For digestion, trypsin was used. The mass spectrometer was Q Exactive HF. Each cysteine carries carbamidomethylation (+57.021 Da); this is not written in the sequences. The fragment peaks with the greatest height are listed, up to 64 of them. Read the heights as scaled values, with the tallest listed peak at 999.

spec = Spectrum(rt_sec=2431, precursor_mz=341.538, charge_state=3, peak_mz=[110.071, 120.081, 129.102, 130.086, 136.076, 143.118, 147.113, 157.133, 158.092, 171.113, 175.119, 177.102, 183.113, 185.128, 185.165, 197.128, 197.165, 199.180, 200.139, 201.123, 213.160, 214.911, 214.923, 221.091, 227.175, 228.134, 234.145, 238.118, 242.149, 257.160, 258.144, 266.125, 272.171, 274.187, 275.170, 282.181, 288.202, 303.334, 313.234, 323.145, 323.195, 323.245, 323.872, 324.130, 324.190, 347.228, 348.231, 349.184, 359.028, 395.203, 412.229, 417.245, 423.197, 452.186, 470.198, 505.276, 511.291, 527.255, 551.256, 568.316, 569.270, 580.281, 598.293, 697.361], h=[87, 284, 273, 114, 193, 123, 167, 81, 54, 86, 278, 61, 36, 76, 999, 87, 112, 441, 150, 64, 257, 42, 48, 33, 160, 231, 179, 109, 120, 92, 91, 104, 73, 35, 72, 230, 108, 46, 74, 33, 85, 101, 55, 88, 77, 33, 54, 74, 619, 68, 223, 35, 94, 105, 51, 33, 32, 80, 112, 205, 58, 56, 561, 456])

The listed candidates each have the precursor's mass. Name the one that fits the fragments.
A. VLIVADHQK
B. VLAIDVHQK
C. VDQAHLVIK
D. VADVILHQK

VLIVADHQK (A). b and y ion matches: 8 for A, 5 for B, 2 for C and 4 for D.

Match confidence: firm
What each peak is: 110.071 imm(H), 129.102 y1-H2O, 130.086 y1-NH3, 147.113 y1, 185.165 a2, 213.160 b2, 257.160 y2-H2O, 258.144 y2-NH3, 275.170 y2, 324.130 internal ADH, 349.184 y6++, 395.203 y3-NH3, 412.229 y3, 423.197 internal VADH, 452.186 internal ADHQ, 527.255 y4, 580.281 y5-H2O, 598.293 y5, 697.361 y6